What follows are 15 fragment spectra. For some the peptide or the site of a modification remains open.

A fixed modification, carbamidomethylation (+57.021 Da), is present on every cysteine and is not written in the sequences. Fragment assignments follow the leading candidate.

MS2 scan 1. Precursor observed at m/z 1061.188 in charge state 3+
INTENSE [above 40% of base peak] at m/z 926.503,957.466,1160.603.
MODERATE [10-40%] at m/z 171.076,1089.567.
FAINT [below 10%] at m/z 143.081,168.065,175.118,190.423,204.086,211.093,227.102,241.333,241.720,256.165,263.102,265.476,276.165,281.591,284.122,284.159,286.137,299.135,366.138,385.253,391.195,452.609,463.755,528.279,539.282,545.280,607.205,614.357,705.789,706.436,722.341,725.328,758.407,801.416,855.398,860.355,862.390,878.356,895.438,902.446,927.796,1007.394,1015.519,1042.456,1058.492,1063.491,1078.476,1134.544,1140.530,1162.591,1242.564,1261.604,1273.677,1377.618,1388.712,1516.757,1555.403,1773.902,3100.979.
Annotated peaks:
175.118 y1
385.253 y3
463.755 y9++
545.280 y10++
607.205 b6
614.357 y5
758.407 y7
860.355 b9-H2O
878.356 b9
926.503 y9
1078.476 b11
1089.567 y10
1160.603 y11
1273.677 y12
Putative peptide: ASN[+0.9840]GM[+15.9949]EASITVTVTGTQGANLAYPAGSTQPIR selected as M+1 (85%)
Modifications: deamidation on N3 and oxidation on M5; Molecular formula: C133H218N38O50S; Share of listed intensity explained: 54%

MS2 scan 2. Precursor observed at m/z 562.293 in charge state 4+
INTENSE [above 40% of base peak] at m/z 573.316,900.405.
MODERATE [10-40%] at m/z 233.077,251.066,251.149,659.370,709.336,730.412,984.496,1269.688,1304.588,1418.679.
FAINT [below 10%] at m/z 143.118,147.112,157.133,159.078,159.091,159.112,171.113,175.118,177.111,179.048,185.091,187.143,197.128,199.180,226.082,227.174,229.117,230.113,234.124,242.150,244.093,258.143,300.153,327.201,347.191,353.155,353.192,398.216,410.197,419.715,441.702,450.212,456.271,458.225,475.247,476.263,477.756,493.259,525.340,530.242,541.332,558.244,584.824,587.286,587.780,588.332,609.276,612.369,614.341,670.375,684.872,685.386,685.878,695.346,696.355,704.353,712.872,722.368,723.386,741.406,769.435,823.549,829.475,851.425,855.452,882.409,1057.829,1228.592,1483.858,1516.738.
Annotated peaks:
147.112 y1
242.150 int. VAA
258.143 y2-H2O
347.191 y3
458.225 y4-NH3
475.247 y4
587.286 b10++
588.332 y5
659.370 y6
709.336 b12++
730.412 y7
829.475 y8
1304.588 b11
1516.738 b13
Putative peptide: K[+14.0157]STDHPKYSDMIVAAIQAEK (35%)

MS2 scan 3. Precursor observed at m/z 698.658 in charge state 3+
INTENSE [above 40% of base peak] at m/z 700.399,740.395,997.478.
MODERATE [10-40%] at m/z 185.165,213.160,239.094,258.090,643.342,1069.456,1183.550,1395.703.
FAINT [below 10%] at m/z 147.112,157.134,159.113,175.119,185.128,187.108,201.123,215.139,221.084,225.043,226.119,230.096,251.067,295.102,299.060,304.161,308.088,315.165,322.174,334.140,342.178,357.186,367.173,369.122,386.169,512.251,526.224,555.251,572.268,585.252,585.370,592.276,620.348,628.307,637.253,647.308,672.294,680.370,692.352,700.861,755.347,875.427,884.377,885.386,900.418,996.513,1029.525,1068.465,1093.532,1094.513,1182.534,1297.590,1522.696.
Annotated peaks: no assignments
Putative peptide: not identified

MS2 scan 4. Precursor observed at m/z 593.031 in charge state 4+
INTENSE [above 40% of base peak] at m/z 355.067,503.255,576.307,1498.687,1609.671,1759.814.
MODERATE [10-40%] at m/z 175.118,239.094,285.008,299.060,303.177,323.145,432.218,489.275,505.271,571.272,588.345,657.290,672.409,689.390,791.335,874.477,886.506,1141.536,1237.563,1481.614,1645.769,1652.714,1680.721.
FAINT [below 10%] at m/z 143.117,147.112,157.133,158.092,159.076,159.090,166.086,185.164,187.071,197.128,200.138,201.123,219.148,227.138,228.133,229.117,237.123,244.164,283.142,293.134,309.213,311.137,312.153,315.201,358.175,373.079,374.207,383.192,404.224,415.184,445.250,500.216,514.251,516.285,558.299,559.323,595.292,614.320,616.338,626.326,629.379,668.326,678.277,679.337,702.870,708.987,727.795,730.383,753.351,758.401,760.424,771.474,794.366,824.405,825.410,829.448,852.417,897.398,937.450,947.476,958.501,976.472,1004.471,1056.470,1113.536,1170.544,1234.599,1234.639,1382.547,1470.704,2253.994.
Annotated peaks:
158.092 y1-NH3
159.090 W immonium
175.118 y1
200.138 a2
228.133 b2
404.224 y3
505.271 y4
558.299 y5-H2O
576.307 y5
689.390 y6
760.424 y7
1481.614 b12
1609.671 b13
1652.714 a14
1680.721 b14
Putative peptide: VQEQLSSLWEENQALATQTR, carrying a calcium ion in place of two protons (+37.947 Da) at an undetermined site (40%)

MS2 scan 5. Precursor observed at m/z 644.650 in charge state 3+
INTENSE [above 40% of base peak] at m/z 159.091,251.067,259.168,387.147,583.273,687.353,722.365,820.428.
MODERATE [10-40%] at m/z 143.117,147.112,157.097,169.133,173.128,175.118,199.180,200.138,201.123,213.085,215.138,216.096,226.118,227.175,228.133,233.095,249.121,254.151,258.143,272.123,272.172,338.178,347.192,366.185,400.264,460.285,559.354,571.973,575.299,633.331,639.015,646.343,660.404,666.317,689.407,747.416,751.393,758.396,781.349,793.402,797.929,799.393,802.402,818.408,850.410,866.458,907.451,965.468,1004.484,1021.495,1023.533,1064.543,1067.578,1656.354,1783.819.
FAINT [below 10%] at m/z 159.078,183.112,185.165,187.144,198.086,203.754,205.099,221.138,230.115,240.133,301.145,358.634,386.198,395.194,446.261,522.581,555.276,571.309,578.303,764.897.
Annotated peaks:
147.112 y1
258.143 y2-H2O
272.123 b2
347.192 y3
387.147 b3
446.261 y4
555.276 a5
575.299 y5
583.273 b5
666.317 b6-H2O
722.365 y6
764.897 y14-NH3++
781.349 b7-NH3
793.402 y7
907.451 y8
1004.484 y9-NH3
1021.495 y9
Putative peptide: K[+27.9949]DDPVTNLNNAFEVAEK (80%) or [+27.9949]-KDDPVTNLNNAFEVAEK (10%)
Localization is not certain.

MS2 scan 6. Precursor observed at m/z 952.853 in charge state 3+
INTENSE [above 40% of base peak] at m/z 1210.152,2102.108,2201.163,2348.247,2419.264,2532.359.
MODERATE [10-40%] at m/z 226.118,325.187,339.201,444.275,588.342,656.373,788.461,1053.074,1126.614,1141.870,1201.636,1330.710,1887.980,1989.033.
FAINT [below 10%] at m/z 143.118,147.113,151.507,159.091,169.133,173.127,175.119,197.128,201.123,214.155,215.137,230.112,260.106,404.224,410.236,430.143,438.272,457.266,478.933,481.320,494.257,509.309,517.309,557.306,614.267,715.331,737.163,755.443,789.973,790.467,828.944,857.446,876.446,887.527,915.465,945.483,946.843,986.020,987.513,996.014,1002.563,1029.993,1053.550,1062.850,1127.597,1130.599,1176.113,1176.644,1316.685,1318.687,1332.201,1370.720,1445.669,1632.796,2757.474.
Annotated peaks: no assignments
Putative peptide: unknown

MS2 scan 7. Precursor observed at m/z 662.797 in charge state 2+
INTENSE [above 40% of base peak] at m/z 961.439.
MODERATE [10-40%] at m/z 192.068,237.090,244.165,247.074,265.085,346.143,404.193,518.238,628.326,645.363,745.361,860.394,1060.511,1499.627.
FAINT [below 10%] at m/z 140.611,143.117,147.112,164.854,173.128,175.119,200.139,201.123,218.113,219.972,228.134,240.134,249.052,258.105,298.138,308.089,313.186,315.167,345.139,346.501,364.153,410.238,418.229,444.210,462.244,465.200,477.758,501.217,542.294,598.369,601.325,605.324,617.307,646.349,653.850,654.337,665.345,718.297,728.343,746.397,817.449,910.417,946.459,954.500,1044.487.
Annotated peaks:
147.112 y1
173.128 int. TV-CO
200.139 int. QV-CO
201.123 int. TV
228.134 int. QV
237.090 a2
244.165 y2
247.074 b2-H2O
265.085 b2
345.139 int. TDQ
346.143 b3-H2O
364.153 b3
404.193 y3
444.210 int. VTDQ
465.200 b4
501.217 y4-NH3
518.238 y4
617.307 y5
728.343 y6-NH3
745.361 y6
860.394 y7
961.439 y8
1060.511 y9
Putative peptide: M[+31.9898]TVTDQVNCPK (85%)
Modifications: dioxidation on M1; Molecular formula: C52H89N15O21S2; Share of listed intensity explained: 71%; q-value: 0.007

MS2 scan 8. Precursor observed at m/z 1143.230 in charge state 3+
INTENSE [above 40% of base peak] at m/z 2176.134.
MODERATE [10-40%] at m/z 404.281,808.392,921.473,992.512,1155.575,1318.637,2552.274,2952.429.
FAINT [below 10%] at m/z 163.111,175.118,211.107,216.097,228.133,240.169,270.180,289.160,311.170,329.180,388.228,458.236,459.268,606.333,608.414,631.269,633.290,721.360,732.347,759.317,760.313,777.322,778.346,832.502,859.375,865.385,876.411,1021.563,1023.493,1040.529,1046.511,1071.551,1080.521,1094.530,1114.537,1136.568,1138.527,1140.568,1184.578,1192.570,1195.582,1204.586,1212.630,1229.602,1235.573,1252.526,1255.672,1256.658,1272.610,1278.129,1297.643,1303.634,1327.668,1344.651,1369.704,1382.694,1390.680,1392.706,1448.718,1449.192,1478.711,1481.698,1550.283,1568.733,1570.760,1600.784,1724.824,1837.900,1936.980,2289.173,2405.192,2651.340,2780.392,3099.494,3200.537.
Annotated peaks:
175.118 y1
211.107 b2-NH3
216.097 int. NT
228.133 b2
270.180 int. K[+42.0106]V
289.160 y3
311.170 b3-H2O
329.180 b3
388.228 y4
458.236 b4-H2O
459.268 y5
606.333 y6
608.414 int. PK[+42.0106]VLK
631.269 b6-NH3
721.360 y7
732.347 y13-H2O++
760.313 b7-NH3
808.392 y8
859.375 b8-NH3
876.411 b8
921.473 y9
992.512 y10
1046.511 b18-H2O++
1155.575 y11
1318.637 y12
1481.698 y13
1568.733 y14
1600.784 y28++
2176.134 y19
2405.192 y21
2552.274 y22
2651.340 y23
2780.392 y24
2952.429 y26
3099.494 y27
3200.537 y28
Putative peptide: LNTFGDEVFNDPK[+42.0106]VLKSYYYAISDFAVGGR (50%) or LNTFGDEVFNDPKVLK[+42.0106]SYYYAISDFAVGGR (40%)
Localization is not certain.

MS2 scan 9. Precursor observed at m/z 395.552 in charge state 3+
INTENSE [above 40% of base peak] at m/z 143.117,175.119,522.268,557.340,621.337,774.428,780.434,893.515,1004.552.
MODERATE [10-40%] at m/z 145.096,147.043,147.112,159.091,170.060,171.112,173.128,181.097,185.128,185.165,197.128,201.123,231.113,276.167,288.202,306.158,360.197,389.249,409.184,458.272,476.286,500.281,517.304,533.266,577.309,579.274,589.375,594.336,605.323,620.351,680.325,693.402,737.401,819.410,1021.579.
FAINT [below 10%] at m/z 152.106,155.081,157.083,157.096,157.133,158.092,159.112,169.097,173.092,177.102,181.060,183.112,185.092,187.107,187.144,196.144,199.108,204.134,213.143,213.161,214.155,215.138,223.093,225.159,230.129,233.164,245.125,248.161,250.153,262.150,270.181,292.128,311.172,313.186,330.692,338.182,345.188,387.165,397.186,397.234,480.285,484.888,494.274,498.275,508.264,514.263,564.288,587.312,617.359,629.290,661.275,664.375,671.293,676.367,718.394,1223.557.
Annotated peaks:
158.092 y1-NH3
175.119 y1
292.128 b2
338.182 y2
480.285 y3
577.309 y4-NH3
594.336 y4
676.367 y5-NH3
693.402 y5
780.434 y6
893.515 y7
1004.552 y8-NH3
1021.579 y8
Putative peptide: YQISVNK[+14.0157]YR (90%)
Modifications: methylation on K7; Molecular formula: C54H85N15O15; Share of listed intensity explained: 26%; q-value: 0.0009

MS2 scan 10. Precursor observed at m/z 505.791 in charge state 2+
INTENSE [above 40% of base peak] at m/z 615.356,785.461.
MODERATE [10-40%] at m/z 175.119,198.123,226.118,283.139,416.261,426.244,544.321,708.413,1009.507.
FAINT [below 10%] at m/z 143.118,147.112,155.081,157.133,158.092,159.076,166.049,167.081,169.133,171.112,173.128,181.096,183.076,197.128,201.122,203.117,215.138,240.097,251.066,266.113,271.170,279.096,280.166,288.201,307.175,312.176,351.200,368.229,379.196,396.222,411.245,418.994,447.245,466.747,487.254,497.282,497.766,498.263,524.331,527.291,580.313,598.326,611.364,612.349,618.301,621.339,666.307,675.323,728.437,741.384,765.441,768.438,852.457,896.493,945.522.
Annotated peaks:
143.118 int. GI-CO
158.092 y1-NH3
171.112 int. GI
175.119 y1
198.123 a2
226.118 b2
266.113 b3-NH3
283.139 b3
288.201 y2
368.229 a4
379.196 b4-NH3
396.222 b4
416.261 y4
527.291 y5-NH3
544.321 y5
598.326 y6-NH3
615.356 y6
728.437 y7
768.438 y8-NH3
785.461 y8
896.493 y9-NH3
Putative peptide: [+26.0157]-AQGIAQGAIR (85%)
Modifications: an acetaldehyde adduct on the N-terminus; Share of listed intensity explained: 66%; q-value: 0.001

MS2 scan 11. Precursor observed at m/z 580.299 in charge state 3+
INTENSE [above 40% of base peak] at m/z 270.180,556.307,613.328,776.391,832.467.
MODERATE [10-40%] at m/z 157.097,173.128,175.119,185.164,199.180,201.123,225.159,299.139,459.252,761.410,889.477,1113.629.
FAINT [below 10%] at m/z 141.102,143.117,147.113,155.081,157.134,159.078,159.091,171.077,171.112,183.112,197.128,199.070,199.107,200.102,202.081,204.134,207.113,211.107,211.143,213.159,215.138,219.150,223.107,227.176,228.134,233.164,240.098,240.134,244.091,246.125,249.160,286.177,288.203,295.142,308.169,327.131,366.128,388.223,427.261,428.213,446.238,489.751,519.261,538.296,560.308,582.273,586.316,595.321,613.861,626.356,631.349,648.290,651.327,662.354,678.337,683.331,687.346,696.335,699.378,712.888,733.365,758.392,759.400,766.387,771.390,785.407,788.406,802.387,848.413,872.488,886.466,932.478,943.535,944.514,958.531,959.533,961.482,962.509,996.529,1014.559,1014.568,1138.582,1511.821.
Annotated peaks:
175.119 y1
223.107 a2
366.128 b3
560.308 y4
613.328 y5-H2O
613.861 y11++
631.349 y5
759.400 y6
788.406 y14++
872.488 y7
943.535 y8
1014.568 y9
1113.629 y10
Putative peptide: YSDM[+15.9949]IVAAIQAEK[+14.0157]NR (35%) or YSDM[+15.9949]IVAAIQAE[+14.0157]KNR (5%)
Localization is not certain.

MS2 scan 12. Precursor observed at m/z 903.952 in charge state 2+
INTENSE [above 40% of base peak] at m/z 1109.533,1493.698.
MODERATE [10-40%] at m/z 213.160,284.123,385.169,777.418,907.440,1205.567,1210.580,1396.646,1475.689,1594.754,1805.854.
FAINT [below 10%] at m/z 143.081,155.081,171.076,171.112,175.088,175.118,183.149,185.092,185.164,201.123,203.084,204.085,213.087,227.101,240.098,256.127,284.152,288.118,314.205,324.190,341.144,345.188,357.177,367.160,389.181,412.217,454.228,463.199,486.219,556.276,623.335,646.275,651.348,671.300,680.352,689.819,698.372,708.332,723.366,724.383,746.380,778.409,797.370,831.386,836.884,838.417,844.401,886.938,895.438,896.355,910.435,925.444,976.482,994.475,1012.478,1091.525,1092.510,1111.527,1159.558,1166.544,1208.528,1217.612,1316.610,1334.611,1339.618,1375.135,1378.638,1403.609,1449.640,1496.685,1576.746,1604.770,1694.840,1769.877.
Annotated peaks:
155.081 int. PG
175.118 y1
185.092 int. PS
185.164 a2
201.123 int. VT
213.160 b2
256.127 int. TPG
284.123 int. PGE
288.118 int. GET
314.205 b3
385.169 int. TPGE
454.228 y8-H2O++
680.352 b7-H2O
689.819 y13-H2O++
698.372 b7
723.366 y7
777.418 b8-H2O
838.417 y16-H2O++
895.438 precursor-NH3++
907.440 y8-H2O
925.444 y8
994.475 y9-H2O
1012.478 y9
1091.525 y10-H2O
1092.510 y10-NH3
1109.533 y10
1210.580 y11
1339.618 y12
1378.638 y13-H2O
1396.646 y13
1475.689 y14-H2O
1493.698 y14
1576.746 y15-H2O
1594.754 y15
Putative peptide: LVTPGETPSW[+15.9949]TGSGFVR (85%)
Modifications: oxidation on W10; Molecular formula: C81H123N21O26; Share of listed intensity explained: 73%; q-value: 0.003

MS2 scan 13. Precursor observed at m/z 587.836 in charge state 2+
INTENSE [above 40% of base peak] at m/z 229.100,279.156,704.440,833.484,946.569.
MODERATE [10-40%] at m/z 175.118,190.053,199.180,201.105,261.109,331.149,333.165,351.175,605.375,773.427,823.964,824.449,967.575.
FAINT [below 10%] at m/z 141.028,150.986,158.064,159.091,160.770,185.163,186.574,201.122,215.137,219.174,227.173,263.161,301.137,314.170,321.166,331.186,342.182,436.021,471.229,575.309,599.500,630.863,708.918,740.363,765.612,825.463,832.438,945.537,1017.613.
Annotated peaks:
158.064 b1
175.118 y1
201.105 a2
229.100 b2
314.170 int. ALE
342.182 b3
471.229 b4
605.375 y5
704.440 y6
833.484 y7
946.569 y8
1017.613 y9
Putative peptide: [+26.0157]-MALEVVFLAR (85%)
Modifications: an acetaldehyde adduct on the N-terminus; Share of listed intensity explained: 48%; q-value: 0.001

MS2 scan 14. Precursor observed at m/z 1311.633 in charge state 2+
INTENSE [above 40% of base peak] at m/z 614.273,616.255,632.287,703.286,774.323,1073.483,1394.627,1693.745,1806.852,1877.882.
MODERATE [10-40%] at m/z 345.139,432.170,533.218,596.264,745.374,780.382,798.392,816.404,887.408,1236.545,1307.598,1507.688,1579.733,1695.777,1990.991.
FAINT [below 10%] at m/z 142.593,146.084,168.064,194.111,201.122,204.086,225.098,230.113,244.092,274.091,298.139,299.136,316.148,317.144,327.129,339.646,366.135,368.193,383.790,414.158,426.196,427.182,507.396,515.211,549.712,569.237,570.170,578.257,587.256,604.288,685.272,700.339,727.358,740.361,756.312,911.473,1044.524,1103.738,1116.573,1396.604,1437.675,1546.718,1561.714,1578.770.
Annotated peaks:
201.122 int. TV
225.098 int. SH
230.113 int. TQ
244.092 int. QD
298.139 int. DTV-H2O
299.136 b3-H2O
316.148 int. DTV
317.144 b3
327.129 int. TQD-H2O
345.139 int. TQD
414.158 b4-H2O
432.170 b4
515.211 b5-H2O
533.218 b5
604.288 a6
614.273 b6-H2O
616.255 y5
632.287 b6
685.272 y6-H2O
703.286 y6
727.358 b7-H2O
745.374 b7
756.312 y7-H2O
774.323 y7
798.392 b8-H2O
816.404 b8
887.408 y8
911.473 b9-H2O
1044.524 b10
1073.483 y9
1236.545 y10
1307.598 y11
1394.627 y12
1507.688 y13
1693.745 y15
1806.852 y16
1877.882 y17
1990.991 y18
Putative peptide: STQDTVIALDALSAYWIASHTTEE (99%)
Modifications: none; Molecular formula: C115H176N28O42; Share of listed intensity explained: 83%; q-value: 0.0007

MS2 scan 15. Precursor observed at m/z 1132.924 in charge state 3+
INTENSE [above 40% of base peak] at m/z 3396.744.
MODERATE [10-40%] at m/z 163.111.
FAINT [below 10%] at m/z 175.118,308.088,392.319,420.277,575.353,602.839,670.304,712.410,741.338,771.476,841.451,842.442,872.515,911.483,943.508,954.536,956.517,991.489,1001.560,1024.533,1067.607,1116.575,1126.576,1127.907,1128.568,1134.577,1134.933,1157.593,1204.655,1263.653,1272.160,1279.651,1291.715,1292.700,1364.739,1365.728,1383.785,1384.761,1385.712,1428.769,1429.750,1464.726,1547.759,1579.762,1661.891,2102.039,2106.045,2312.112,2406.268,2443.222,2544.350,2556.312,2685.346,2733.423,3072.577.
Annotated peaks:
175.118 y1
602.839 y11++
670.304 b6
712.410 y7
741.338 b7
841.451 y8
954.536 y9
991.489 b9
1024.533 y28+++
1067.607 y10
1263.653 y23-NH3++
1272.160 y23++
1291.715 y12
1428.769 y26++
1464.726 b13
1547.759 b14-H2O
1661.891 y15
2106.045 b19
2312.112 b21-H2O
2406.268 y22
2443.222 b22
2556.312 b23
2685.346 b24
3396.744 precursor
Putative peptide: [+26.0157]-EGISQEALHTQMLTAVQEISHLIEPLANAAR (35%)

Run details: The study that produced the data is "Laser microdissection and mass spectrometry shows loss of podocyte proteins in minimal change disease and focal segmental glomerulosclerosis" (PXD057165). Source organism: Homo sapiens. Observational proteomic study comparing podocyte proteins in laser-microdissected glomeruli from kidney biopsies of adults with minimal change disease and primary focal segmental glomerulosclerosis against membranous nephropathy (proteinuric control) and time-zero kidney transplant biopsies (nonproteinuric control). Each case was processed and analysed separately by label-free LC-MS/MS. Digestion was done with trypsin. Analysis was carried out on Q Exactive.